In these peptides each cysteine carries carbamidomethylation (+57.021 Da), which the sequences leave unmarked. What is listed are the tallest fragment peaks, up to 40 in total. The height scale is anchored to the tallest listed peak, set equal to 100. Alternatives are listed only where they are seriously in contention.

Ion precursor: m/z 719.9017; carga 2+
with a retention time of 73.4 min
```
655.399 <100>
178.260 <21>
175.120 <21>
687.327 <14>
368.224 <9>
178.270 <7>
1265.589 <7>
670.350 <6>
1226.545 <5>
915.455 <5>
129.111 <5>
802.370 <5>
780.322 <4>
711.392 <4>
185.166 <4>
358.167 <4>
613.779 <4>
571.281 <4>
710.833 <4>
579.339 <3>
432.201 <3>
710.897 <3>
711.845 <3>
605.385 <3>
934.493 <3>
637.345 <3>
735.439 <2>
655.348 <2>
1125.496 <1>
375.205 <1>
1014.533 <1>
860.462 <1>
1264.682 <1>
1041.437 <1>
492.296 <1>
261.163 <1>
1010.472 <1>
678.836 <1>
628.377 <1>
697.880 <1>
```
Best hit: IFNLTDRPGHLR
ID confidence: 99%
Mods: none; Elemental formula: C64H103N21O17; Monoisotopic mass: 1437.7841 Da; Precursor mass error: +3.3 ppm; Cleavages seen: 6 of 11; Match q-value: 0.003; Organism: Rhizobium etli
Ion assignments:
```
655.399 <100> = ?
178.260 <21> = ?
175.120 <21> = y1
687.327 <14> = ?
368.224 <9> = y6++
178.270 <7> = ?
1265.589 <7> = ?
670.350 <6> = ?
1226.545 <5> = ?
915.455 <5> = ?
129.111 <5> = ?
802.370 <5> = ?
780.322 <4> = ?
711.392 <4> = prec-NH3++
185.166 <4> = ?
358.167 <4> = ?
613.779 <4> = ?
571.281 <4> = ?
710.833 <4> = ?
579.339 <3> = y5
432.201 <3> = ?
710.897 <3> = prec-H2O++
711.845 <3> = ?
605.385 <3> = ?
934.493 <3> = y8-NH3
637.345 <3> = ?
735.439 <2> = y6
655.348 <2> = ?
1125.496 <1> = ?
375.205 <1> = b3
1014.533 <1> = b9
860.462 <1> = b7
1264.682 <1> = b11
1041.437 <1> = ?
492.296 <1> = ?
261.163 <1> = b2
1010.472 <1> = ?
678.836 <1> = ?
628.377 <1> = ?
697.880 <1> = ?
```

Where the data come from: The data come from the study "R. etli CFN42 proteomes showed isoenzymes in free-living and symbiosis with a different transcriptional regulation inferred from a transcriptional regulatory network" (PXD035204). The sample material stems from Rhizobium etli CFN 42. Recorded for this sample: strain: CFN42; material: bacteroids from root nodules; setting: symbiosis with Phaseolus vulgaris; time: 18 days post-inoculation. Digestion: trypsin. Spectra from LTQ, fragmentation method HCD.